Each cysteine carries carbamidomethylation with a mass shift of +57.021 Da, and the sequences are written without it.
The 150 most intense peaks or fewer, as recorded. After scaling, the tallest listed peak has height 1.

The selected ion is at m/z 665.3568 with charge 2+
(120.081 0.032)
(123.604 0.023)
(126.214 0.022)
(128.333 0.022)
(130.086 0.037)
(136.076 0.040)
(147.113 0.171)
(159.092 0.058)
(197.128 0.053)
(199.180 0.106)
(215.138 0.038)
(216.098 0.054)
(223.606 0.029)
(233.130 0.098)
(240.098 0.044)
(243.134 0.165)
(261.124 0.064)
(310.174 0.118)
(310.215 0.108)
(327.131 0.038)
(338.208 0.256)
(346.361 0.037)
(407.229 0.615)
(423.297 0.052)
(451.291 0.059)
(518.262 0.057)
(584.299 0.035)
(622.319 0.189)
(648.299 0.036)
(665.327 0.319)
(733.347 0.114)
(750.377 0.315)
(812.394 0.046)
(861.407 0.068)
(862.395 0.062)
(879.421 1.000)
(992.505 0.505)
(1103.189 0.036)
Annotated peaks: 130.086 [y1-NH3]; 136.076 [imm(Y)]; 147.113 [y1]; 197.128 [a2]; 215.138 [int IE-CO]; 216.098 [int QS]; 233.130 [int PY-CO]; 243.134 [int IE]; 261.124 [int PY]; 310.174 [y2]; 310.215 [a3]; 338.208 [b3]; 407.229 [y3]; 423.297 [a4]; 451.291 [b4]; 518.262 [y4-NH3]; 622.319 [y5]; 733.347 [y6-NH3]; 750.377 [y6]; 861.407 [y7-H2O]; 862.395 [y7-NH3]; 879.421 [y7]; 992.505 [y8]
Best match: [Gln->pyro-Glu]-QIIIEQSQPYK (confident)
Molecular formula: C61H96N14O19
Precursor error: +1.1 ppm
Share of listed intensity explained: 83%
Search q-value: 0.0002

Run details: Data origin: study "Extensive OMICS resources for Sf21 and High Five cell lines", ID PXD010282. The study covers Spodoptera frugiperda and Trichoplusia ni. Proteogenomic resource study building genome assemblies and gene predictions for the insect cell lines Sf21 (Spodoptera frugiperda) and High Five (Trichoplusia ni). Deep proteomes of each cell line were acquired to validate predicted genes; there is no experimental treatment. Conditions of this sample: strain: High Five; material: cells; extract: tryptic peptides, high pH reversed-phase prefractionated; method: MaxQuant Andromeda peak list, HCD FTMS. Proteins were cut into peptides with trypsin. The software merged each recognised isotope cluster into one peak at charge 1.